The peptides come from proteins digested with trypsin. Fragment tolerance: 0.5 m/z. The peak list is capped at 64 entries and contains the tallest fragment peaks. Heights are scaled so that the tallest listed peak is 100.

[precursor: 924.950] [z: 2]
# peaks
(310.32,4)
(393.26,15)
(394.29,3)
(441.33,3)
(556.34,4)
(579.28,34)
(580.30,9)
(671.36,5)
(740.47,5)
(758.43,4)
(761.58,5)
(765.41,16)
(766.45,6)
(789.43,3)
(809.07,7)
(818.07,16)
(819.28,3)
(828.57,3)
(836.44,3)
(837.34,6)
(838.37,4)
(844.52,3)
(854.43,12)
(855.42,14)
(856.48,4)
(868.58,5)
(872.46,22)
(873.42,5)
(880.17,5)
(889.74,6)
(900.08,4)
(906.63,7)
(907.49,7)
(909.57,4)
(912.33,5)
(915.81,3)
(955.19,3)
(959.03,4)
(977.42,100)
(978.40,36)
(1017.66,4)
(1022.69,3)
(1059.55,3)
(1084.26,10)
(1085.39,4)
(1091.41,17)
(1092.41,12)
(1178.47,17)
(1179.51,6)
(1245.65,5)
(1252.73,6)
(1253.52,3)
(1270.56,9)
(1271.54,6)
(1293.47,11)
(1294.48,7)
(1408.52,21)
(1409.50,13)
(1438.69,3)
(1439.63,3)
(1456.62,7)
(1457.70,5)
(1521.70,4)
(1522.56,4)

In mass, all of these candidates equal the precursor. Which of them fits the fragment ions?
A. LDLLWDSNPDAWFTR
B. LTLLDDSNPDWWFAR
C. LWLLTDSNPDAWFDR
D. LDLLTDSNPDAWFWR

Best fit: B

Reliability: high, 99%
Labelled peaks: 393.26 -> y3 | 394.29 -> y3 isotope | 441.33 -> b4 | 556.34 -> b5 | 579.28 -> y4 | 580.30 -> y4 isotope | 671.36 -> b6 | 740.47 -> b7-H2O | 758.43 -> b7 | 765.41 -> y5 | 766.45 -> y5 isotope | 818.07 -> y13++ | 854.43 -> b8-H2O | 855.42 -> b8-NH3 | 856.48 -> b8-NH3 isotope | 872.46 -> b8 | 873.42 -> b8 isotope | 977.42 -> y7 | 978.40 -> y7 isotope | 1091.41 -> y8 | 1092.41 -> y8 isotope | 1178.47 -> y9 | 1179.51 -> y9 isotope | 1270.56 -> b11 | 1271.54 -> b11 isotope | 1293.47 -> y10 | 1294.48 -> y10 isotope | 1408.52 -> y11 | 1409.50 -> y11 isotope | 1438.69 -> b12-H2O | 1456.62 -> b12 | 1457.70 -> b12 isotope | 1521.70 -> y12 | 1522.56 -> y12 isotope